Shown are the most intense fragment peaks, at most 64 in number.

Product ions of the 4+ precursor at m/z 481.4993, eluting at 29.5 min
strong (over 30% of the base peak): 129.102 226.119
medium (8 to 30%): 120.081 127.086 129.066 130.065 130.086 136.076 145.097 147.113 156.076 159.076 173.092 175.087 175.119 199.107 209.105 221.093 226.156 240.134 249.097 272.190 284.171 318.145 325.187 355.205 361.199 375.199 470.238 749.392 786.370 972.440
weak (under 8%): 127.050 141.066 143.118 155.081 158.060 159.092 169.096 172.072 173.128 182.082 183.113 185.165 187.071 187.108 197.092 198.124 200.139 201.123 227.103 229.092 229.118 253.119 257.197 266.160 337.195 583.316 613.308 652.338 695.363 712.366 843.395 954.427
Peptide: AGGNPQVAKKEMEIDAHK (99%)
Mods: none | Elemental formula: C81H135N25O27S | Calculated monoisotopic mass: 1921.9680 Da | Mass error: +0.1 ppm | Matched intensity: 31% | Cleavages seen: 9 of 17 | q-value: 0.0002 | Measured neutral mass: 1921.968 Da
Fragment matches:
  129.066 b2
  129.102 y1-H2O
  130.086 y1-NH3
  147.113 y1
  266.160 y2-H2O
  284.171 y2
  337.195 y3-H2O
  355.205 y3
  470.238 y4
  583.316 y5
  712.366 y6
  843.395 y7
  954.427 y8-H2O
  972.440 y8

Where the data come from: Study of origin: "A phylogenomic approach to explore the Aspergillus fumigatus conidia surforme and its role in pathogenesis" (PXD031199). The sample: material: conidial surface peptides (trypsin shaving); medium: potato dextrose agar. Proteins were cut into peptides with trypsin. Instrument: Q Exactive HF.